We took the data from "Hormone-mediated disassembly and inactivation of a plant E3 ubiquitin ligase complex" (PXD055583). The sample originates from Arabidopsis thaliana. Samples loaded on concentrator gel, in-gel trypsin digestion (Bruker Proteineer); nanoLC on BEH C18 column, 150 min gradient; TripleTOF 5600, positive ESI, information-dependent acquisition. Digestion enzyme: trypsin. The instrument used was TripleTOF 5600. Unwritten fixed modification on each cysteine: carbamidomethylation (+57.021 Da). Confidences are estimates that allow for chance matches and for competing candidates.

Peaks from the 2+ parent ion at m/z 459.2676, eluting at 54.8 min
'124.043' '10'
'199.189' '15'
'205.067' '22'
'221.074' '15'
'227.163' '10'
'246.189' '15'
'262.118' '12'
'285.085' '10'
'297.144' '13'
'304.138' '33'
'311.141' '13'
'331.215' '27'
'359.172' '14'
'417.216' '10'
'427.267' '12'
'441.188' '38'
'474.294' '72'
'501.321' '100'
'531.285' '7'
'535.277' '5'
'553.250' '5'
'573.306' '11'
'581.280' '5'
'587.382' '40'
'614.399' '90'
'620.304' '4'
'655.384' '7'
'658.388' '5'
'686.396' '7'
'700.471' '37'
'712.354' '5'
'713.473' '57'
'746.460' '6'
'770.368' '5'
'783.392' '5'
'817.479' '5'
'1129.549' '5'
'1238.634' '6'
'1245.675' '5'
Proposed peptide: GM[Oxidation]VLGIVGR
Match confidence: near certain
Modifications: oxidation on M2; Error: +4.6 ppm; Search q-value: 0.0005
Fragment annotation:
205.067: b2
304.138: b3
331.215: y3
417.216: b4
427.267: y4-NH3
501.321: y5
614.399: y6
686.396: b7
713.473: y7